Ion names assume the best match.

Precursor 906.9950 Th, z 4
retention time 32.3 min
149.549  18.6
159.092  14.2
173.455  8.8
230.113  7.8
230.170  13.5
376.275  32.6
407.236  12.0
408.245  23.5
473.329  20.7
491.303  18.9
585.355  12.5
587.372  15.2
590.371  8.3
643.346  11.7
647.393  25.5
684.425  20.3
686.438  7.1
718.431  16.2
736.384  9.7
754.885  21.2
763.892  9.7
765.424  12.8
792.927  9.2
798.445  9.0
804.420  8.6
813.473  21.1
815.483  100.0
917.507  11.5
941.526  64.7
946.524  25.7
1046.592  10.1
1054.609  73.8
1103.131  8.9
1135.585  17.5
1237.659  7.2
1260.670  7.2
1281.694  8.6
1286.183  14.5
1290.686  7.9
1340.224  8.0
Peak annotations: y1 +K(tmt) at 376.275 | y2 +D at 491.303 | y3 +V at 590.371 | y4 +G at 647.393 | y5 +A at 718.431 | y6 +P at 815.483 | y6^2 at 408.245 | y7 +M at 946.524 | y18^2 at 1237.659 | y19^2 +P at 1286.183 | b3 +(tmt)-LQN at 585.355 | b4 +V at 684.425 | b5 +E at 813.473 | b6 +Q at 941.526 | b7 +L at 1054.609 | b14^2 at 1046.592 | b15^2 +L at 1103.131 | b18^2 +C(cam)QS at 1290.686 | b19^2 +V at 1340.224 | b18-H2O^2 at 1281.694 | intact tag at 230.170
Candidate: (tmt)-LQNVEQLPPDEIK(tmt)ELC(cam)QSVMPAGVDK(tmt), 99%
Modifications: a TMT 6/10/11-plex tag on the N-terminus, a TMT 6/10/11-plex tag on K13, carbamidomethylation on C16 and a TMT 6/10/11-plex tag on K26 | Calculated mass: 3623.9511 Da | Matched intensity: 69% | Measured neutral mass: 3623.951 Da | Order not fixed by the main ion series: L1-N3, P9-E14, C16-S18

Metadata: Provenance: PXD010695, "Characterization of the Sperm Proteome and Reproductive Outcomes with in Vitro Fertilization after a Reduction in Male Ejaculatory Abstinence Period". The sample was sourced from Homo sapiens. Digestion: trypsin. Fragmentation by HCD; spectra measured on Orbitrap Fusion.